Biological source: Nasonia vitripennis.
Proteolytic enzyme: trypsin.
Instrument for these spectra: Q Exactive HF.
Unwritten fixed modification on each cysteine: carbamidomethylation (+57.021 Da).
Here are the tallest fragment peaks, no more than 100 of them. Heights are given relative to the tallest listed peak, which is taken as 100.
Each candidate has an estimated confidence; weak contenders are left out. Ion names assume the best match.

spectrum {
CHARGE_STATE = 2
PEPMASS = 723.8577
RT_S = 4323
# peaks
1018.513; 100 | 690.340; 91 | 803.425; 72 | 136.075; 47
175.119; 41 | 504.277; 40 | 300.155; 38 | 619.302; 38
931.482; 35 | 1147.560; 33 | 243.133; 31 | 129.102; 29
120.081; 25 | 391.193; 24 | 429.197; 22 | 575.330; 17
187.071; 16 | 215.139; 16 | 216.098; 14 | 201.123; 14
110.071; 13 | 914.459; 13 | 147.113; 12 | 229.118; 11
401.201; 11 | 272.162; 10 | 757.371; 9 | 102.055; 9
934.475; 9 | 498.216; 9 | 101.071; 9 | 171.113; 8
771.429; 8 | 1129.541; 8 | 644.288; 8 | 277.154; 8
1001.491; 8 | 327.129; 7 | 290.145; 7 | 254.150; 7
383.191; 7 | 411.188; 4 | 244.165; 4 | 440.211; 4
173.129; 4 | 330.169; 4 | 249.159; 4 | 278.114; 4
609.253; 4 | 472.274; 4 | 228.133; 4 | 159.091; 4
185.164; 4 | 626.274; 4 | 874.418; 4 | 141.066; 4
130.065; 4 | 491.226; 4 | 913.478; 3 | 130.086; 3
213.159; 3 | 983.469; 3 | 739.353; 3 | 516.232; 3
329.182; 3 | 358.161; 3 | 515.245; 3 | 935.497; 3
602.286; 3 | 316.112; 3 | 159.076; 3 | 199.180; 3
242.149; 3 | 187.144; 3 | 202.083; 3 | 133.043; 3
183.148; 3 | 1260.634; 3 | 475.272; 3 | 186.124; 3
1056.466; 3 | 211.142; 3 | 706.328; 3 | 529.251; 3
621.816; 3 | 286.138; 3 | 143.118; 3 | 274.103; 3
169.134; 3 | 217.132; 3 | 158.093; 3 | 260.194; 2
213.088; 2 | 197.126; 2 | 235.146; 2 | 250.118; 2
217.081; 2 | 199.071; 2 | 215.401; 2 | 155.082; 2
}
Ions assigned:
175.119	y1
290.145	y2
391.193	y3
504.277	y4
619.302	y5
690.340	y6
803.425	y7
931.482	y8
1018.513	y9
1147.560	y10
1260.634	y11
187.071	b2
300.155	b3
429.197	b4
516.232	b5
644.288	b6
757.371	b7
158.093	y1-17
913.478	y8-18
914.459	y8-17
1001.491	y9-17
1129.541	y10-18
621.816	y11-18(2+)
411.188	b4-18
498.216	b5-18
626.274	b6-18
159.076	a2
272.162	a3
401.201	a4
187.144	int IT-28
197.126	int IT-18
199.071	int ES-18
201.123	int DL-28
215.139	int IT
216.098	int SQ
217.081	int ES
229.118	int DL
242.149	int QL
243.133	int LE
329.182	int SQL
358.161	int DLE
101.071	imm Q
102.055	imm E
First choice: ADLESQLADITDR (0.99)
Chemical formula: C59H99N17O25
Precursor mass error: +0.7 ppm
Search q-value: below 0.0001
Precursor neutral mass: 1445.701 Da
Order not shown by the fragments: A1-D2